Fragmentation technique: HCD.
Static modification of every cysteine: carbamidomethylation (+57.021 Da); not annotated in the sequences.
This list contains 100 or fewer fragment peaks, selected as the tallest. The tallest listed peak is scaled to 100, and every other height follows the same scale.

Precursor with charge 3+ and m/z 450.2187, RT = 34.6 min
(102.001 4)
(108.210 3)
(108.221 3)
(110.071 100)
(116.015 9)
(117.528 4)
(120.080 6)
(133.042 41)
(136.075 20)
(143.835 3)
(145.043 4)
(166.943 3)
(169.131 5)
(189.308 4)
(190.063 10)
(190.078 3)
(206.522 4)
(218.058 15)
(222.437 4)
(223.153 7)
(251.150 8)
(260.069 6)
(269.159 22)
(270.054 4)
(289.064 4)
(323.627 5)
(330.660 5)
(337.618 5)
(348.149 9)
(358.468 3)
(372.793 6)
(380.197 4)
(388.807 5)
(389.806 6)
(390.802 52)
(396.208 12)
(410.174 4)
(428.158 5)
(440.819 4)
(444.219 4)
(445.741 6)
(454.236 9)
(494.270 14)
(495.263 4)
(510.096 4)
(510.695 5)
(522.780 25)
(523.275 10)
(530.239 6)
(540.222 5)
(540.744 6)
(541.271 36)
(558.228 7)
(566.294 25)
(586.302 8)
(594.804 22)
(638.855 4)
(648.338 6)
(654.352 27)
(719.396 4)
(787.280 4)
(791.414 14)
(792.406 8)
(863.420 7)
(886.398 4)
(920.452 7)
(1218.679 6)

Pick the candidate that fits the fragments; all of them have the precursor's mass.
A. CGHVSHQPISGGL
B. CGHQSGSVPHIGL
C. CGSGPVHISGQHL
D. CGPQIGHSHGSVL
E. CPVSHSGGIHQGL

CGSGPVHISGQHL, candidate C.

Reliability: very high
Marked peaks: {"imm(H)": 110.071, "a1": 133.042, "a2": 190.063, "b2": 218.058, "y2-H2O": 251.150, "y2": 269.159, "b7++": 348.149, "y3-NH3": 380.197, "y7++": 396.208, "int(SGQH)": 410.174, "precursor-H2O+++": 444.219, "y8++": 445.741, "y4": 454.236, "y9++": 494.270, "y10++": 522.780, "a6": 530.239, "b6-H2O": 540.222, "b11++": 540.744, "y5": 541.271, "b6": 558.228, "y11++": 566.294, "y12-NH3++": 586.302, "y12++": 594.804, "y6": 654.352, "y7": 791.414}